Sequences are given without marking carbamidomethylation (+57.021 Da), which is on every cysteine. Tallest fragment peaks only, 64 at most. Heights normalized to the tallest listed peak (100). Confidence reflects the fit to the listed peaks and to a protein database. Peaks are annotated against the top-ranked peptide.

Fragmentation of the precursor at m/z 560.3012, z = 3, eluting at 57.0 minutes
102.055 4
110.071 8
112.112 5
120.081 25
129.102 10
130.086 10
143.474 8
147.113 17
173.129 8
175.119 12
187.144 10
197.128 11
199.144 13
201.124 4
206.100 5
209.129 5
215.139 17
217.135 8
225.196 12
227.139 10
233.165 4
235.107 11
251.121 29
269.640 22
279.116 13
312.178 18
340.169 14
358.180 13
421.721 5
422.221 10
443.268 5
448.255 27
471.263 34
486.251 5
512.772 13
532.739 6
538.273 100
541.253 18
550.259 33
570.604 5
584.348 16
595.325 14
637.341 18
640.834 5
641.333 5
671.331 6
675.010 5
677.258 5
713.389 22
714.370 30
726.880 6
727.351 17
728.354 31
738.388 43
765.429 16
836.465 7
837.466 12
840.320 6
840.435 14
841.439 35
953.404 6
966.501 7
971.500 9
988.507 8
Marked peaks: {"175.119": "y1 +R", "312.178": "y2 +H", "538.273": "y4 +PE", "269.640": "y4++", "637.341": "y5 +V", "738.388": "y6 +T", "837.466": "y7 +V", "966.501": "y8 +E", "726.880": "y12++", "227.139": "b2 +(+26.02)-LS", "358.180": "b3 +M", "471.263": "b4 +I", "584.348": "b5 +I", "713.389": "b6 +E", "209.129": "b2-H2O", "340.169": "b3-H2O", "112.112": "a1", "199.144": "a2", "443.268": "a4", "173.129": "internal-VT-CO", "197.128": "internal-VP", "201.124": "internal-VT", "102.055": "imm(E)", "110.071": "imm(H)"}
Top hit: (+26.02)-LSMIIEEVTVPEHR [fairly confident, 90%]
Modified residues: an acetaldehyde adduct on the N-terminus
Precursor mass error: +3.4 ppm
Share of listed intensity explained: 44%
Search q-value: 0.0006
Precursor neutral mass: 1677.882 Da
Order taken from the database: L1-S2, P11-E12

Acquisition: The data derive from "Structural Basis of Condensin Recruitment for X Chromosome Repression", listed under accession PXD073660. Species of origin: Caenorhabditis elegans. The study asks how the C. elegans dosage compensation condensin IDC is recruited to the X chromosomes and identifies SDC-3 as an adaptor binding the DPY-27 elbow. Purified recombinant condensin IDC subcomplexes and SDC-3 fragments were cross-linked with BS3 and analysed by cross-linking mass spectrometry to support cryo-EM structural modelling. Digestion protease: trypsin. Data were collected on Orbitrap Ascend.